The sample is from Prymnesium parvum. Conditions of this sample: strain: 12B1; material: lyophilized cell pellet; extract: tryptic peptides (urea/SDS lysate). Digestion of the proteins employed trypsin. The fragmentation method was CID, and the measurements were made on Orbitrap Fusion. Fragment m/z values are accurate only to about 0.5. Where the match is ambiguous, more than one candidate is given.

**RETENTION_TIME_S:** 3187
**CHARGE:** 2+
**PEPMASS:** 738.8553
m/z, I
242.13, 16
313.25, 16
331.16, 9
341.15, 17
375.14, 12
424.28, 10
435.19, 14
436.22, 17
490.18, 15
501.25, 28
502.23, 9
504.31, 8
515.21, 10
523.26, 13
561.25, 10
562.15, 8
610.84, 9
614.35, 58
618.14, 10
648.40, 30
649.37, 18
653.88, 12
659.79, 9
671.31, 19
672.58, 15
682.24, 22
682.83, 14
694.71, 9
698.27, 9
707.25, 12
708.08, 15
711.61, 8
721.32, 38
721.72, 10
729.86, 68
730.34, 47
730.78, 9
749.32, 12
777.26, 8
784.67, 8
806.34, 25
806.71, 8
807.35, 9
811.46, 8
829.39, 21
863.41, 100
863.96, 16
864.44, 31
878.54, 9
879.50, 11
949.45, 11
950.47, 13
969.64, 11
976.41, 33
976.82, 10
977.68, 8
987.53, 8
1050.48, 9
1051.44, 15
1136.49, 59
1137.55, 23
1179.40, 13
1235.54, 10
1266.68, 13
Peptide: AVAVC(+57.02)IGGTSADEAR
Probability correct: 99%
Also possible: none
Molecular formula: C59H101N19O23S
Error: -5.3 ppm
Share of listed intensity explained: 53%
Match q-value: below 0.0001
Protein: Uroporphyrinogen-III synthase (AB1Y20_010809, A0AB34ISV9)
Protein positions: 232-246
Taxon: Prymnesium parvum
Neutral mass: 1475.696 Da
Order not fixed by the main ion series: A1-V2, E13-R15
Interpreted peaks: 242.13 -> b3; 313.25 -> a4; 341.15 -> b4; 375.14 -> y3; 490.18 -> y4; 501.25 -> b5; 502.23 -> b5 M+1; 561.25 -> y5; 614.35 -> b6; 648.40 -> y6; 653.88 -> y13^2; 671.31 -> b7; 729.86 -> precursor-H2O^2; 749.32 -> y7; 806.34 -> y8; 811.46 -> b9-H2O; 829.39 -> b9; 863.41 -> y9; 976.41 -> y10; 987.53 -> b11; 1136.49 -> y11; 1137.55 -> y11 M+1; 1235.54 -> y12